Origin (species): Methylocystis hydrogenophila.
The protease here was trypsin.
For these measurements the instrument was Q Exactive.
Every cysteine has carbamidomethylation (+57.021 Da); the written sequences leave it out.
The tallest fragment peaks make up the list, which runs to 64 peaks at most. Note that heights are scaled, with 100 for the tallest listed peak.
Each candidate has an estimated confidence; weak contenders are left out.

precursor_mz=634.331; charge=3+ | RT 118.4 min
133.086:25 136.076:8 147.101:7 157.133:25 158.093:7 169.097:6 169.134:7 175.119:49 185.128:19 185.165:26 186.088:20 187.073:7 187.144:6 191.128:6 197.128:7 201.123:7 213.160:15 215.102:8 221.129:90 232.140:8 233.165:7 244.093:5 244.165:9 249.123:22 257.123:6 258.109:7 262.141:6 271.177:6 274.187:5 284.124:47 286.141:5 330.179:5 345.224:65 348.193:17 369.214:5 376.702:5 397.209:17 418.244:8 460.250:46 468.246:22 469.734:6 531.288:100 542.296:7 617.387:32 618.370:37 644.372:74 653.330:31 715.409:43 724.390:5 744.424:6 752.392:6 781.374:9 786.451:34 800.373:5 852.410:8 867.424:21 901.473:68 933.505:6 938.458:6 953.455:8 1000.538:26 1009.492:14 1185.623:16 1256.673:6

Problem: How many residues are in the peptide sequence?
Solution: Residue count: 19.

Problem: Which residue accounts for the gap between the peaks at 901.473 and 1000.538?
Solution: Difference 99.065, in line with valine (V) (residue mass 99.068).

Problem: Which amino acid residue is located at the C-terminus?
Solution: R, that is, arginine.

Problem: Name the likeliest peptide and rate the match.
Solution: TFPADLAGQVDAALADIGR
Match confidence: almost certain

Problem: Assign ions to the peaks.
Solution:
  157.133 int(LA-CO)
  158.093 y1-NH3
  169.097 int(PA)
  175.119 y1
  185.128 int(LA)
  186.088 int(GQ)
  187.073 int(AD)
  215.102 int(VD)
  221.129 a2
  232.140 y2
  249.123 b2
  257.123 int(AGQ)
  258.109 int(DAA)
  284.124 int(PAD)
  286.141 int(VDA)
  345.224 y3
  397.209 int(PADL)
  460.250 y4
  468.246 int(PADLA)
  531.288 y5
  644.372 y6
  715.409 y7
  786.451 y8
  901.473 y9
  1000.538 y10
  1185.623 y12

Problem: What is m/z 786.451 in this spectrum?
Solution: m/z: 786.451 | Ion: y8 | Description: the last 8 residues (AALADIGR), charge 1+

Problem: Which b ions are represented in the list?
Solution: b2.

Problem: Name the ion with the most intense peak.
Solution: m/z 531.288: y5, the last 5 residues (ADIGR), charge 1+.